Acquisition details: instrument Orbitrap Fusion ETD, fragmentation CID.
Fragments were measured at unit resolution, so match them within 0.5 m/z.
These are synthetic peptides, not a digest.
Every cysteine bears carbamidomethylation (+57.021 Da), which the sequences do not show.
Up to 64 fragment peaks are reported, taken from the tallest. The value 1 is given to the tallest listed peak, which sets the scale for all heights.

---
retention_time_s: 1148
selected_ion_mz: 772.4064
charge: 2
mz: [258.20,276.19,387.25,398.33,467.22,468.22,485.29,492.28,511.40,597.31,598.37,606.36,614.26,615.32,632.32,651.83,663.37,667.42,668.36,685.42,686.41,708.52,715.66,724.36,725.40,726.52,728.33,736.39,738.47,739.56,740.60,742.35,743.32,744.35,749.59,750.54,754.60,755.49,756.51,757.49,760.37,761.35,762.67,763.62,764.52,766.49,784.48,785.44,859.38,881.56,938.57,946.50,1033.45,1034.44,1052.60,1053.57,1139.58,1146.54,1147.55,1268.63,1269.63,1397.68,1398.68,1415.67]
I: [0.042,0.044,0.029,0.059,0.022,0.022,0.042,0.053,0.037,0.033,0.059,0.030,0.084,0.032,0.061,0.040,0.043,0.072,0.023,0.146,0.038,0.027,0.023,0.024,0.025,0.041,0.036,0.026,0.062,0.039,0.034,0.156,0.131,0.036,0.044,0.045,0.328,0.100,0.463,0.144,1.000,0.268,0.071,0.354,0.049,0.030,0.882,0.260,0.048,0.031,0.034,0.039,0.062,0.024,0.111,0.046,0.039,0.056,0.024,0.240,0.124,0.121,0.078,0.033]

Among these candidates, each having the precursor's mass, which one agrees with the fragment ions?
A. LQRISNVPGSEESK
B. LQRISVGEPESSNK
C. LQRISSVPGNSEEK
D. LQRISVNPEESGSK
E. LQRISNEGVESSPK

Answer C: LQRISSVPGNSEEK.

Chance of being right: 0.99
Fragment annotation: {"276.19": "y2 +EK", "492.28": "y4 +SE", "606.36": "y5 +N", "663.37": "y6 +G", "760.37": "y7 +P", "859.38": "y8 +V", "946.50": "y9 +S", "1033.45": "y10 +S", "1146.54": "y11 +I", "651.83": "y12 2+ +R", "398.33": "b3 +LQR", "511.40": "b4 +I", "598.37": "b5 +S", "685.42": "b6 +S", "784.48": "b7 +V", "881.56": "b8 +P", "938.57": "b9 +G", "1052.60": "b10 +N", "1139.58": "b11 +S", "1268.63": "b12 +E", "1397.68": "b13 +E", "258.20": "y2-H2O", "387.25": "y3-H2O", "742.35": "y7-H2O", "667.42": "b6-H2O", "766.49": "b7-H2O", "756.51": "a7", "763.62": "parent-H2O 2+", "686.41": "b6 isotope", "761.35": "y7 isotope", "785.44": "b7 isotope", "1034.44": "y10 isotope", "1053.57": "b10 isotope", "1147.55": "y11 isotope", "1269.63": "b12 isotope", "1398.68": "b13 isotope"}